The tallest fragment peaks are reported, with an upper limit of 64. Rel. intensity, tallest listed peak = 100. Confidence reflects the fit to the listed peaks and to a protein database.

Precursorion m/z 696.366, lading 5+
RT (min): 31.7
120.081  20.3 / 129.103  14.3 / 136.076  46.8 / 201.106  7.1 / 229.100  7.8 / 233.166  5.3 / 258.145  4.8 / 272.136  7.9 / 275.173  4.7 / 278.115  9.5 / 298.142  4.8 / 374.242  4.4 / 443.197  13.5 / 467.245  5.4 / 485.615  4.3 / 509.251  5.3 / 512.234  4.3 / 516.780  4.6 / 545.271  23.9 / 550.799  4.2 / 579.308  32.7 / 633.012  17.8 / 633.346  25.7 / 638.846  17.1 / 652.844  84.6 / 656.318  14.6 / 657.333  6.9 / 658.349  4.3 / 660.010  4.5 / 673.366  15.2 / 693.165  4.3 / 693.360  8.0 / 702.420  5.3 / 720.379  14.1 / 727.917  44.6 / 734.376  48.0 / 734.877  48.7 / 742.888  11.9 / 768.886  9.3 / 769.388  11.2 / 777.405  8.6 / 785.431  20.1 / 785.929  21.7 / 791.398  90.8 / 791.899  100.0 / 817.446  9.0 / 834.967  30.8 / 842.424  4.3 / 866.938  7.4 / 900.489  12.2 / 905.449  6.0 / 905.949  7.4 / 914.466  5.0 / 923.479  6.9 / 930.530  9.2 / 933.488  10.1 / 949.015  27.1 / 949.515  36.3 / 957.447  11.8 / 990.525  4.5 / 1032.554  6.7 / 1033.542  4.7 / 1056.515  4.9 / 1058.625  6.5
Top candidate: RDGRPLEYIGFYNPMVDPAEVKIDAEKVQK - 99%
Elemental formula: C156H245N41O47S; Matched intensity: 78%; Protein: Small ribosomal subunit protein bS16 (rpsP, P62229); Location: 29-58
Labelled peaks:
120.081  20.3 = immonium F / 129.103  14.3 = y1-H2O / 136.076  46.8 = immonium Y / 201.106  7.1 = int(PM-CO) / 229.100  7.8 = int(PM) / 233.166  5.3 = n/a / 258.145  4.8 = y2-NH3 / 272.136  7.9 = b2 / 275.173  4.7 = y2 / 278.115  9.5 = int(YN) / 298.142  4.8 = int(PAE) / 374.242  4.4 = y3 / 443.197  13.5 = int(PMVD) / 467.245  5.4 = b4-H2O / 485.615  4.3 = y13+++ / 509.251  5.3 = n/a / 512.234  4.3 = n/a / 516.780  4.6 = n/a / 545.271  23.9 = n/a / 550.799  4.2 = b9++ / 579.308  32.7 = b10++ / 633.012  17.8 = y17+++ / 633.346  25.7 = y17+++ isotope / 638.846  17.1 = n/a / 652.844  84.6 = b11++ / 656.318  14.6 = n/a / 657.333  6.9 = n/a / 658.349  4.3 = n/a / 660.010  4.5 = n/a / 673.366  15.2 = n/a / 693.165  4.3 = n/a / 693.360  8.0 = n/a / 702.420  5.3 = y6 / 720.379  14.1 = n/a / 727.917  44.6 = y13++ / 734.376  48.0 = b12++ / 734.877  48.7 = b12++ isotope / 742.888  11.9 = n/a / 768.886  9.3 = n/a / 769.388  11.2 = n/a / 777.405  8.6 = n/a / 785.431  20.1 = y14++ / 785.929  21.7 = y14++ isotope / 791.398  90.8 = b13++ / 791.899  100.0 = b13++ isotope / 817.446  9.0 = y7 / 834.967  30.8 = y15++ / 842.424  4.3 = n/a / 866.938  7.4 = n/a / 900.489  12.2 = y16++ / 905.449  6.0 = b15++ / 905.949  7.4 = b15++ isotope / 914.466  5.0 = n/a / 923.479  6.9 = n/a / 930.530  9.2 = y8 / 933.488  10.1 = n/a / 949.015  27.1 = y17++ / 949.515  36.3 = y17++ isotope / 957.447  11.8 = n/a / 990.525  4.5 = n/a / 1032.554  6.7 = n/a / 1033.542  4.7 = n/a / 1056.515  4.9 = n/a / 1058.625  6.5 = y9
Likely co-fragmented peptide: VLRTEGYNVVDSVFYNGR (3+), giving 509.251 is y4, 656.318 is y5, 842.424 is y7, 933.488 is b8, 957.447 is y8, 1032.554 is b9, 1056.515 is y9

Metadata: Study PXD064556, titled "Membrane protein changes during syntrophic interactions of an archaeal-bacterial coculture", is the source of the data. Species listed for the study: Nitratidesulfovibrio vulgaris str. Hildenborough and Methanococcus maripaludis S2. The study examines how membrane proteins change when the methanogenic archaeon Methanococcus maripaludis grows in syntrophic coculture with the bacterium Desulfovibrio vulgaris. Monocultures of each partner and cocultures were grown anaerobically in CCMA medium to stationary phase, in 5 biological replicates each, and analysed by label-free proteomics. Conditions of this sample: material: whole cells; medium: CCMA medium, anaerobic, 37 °C; time: stationary phase. Digestion protease: trypsin. Instrument = Orbitrap Exploris 480; fragmentation = HCD.